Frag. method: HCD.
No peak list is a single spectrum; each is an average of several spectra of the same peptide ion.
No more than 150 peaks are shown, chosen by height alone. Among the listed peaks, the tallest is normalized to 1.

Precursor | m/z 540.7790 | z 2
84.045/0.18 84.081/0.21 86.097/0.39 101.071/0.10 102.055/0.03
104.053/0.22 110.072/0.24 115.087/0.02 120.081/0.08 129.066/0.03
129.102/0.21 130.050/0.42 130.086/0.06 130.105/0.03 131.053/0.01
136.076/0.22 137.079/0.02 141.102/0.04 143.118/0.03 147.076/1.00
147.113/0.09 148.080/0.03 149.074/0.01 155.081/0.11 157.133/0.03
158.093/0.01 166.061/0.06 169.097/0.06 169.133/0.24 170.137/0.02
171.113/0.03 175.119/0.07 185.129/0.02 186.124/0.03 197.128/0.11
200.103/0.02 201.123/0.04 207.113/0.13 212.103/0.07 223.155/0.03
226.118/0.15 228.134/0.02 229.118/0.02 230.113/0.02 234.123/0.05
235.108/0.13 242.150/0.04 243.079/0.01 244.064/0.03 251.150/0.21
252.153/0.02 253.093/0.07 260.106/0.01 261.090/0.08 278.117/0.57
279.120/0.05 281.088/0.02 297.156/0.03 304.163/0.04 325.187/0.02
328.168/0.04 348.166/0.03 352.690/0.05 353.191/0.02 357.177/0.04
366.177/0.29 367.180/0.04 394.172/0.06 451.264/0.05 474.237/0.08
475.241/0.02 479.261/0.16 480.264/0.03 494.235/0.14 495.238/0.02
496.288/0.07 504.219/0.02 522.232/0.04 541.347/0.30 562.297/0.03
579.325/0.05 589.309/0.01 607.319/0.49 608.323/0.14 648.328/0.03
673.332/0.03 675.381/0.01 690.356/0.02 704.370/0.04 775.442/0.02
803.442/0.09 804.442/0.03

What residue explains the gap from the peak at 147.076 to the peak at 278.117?
That is a gap of 131.041, so it matches methionine (M) (residue mass 131.040).

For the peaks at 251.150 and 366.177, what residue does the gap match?
With a residue mass of 115.027, aspartate (D) matches the gap of 115.027.

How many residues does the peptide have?
A total of 9 residues.

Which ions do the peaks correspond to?
- 84.045: immonium Q-17
- 86.097: immonium L/I
- 101.071: immonium Q
- 104.053: immonium M
- 110.072: immonium H
- 129.066: y1-18
- 130.050: y1-17
- 131.053: y1-17 M+1
- 147.076: y1
- 148.080: y1 M+1
- 169.133: int PV-28
- 170.137: int PV-28 M+1
- 197.128: int PV
- 201.123: int DI-28
- 223.155: a2
- 226.118: int QP
- 229.118: int DI
- 242.150: int IQ
- 251.150: b2
- 252.153: b2 M+1
- 253.093: int HD
- 260.106: y2-18
- 261.090: y2-17
- 278.117: y2
- 279.120: y2 M+1
- 304.163: b5^2+
- 325.187: int QPV
- 328.168: int PVM
- 348.166: b3-18
- 352.690: b6^2+
- 353.191: b6^2+ M+1
- 357.177: int DIQ
- 366.177: b3
- 367.180: b3 M+1
- 451.264: a4
- 474.237: y4
- 475.241: y4 M+1
- 479.261: b4
- 480.264: b4 M+1
- 494.235: int HDIQ
- 495.238: int HDIQ M+1
- 579.325: a5
- 589.309: b5-18
- 607.319: b5
- 608.323: b5 M+1
- 704.370: b6
- 775.442: a7
- 803.442: b7
- 804.442: b7 M+1

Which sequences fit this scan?
IHDIQPVMQ - 0.99

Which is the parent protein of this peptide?
Uncharacterized lipoprotein YajI (yajI, P46122), residues 171 to 179.

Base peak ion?
Peak at m/z 147.076, assigned y1: the last residue (Q), charge 1+.

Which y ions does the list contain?
y1, y2 and y4.

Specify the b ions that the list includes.
b2, b3, b4, b5, b6 and b7.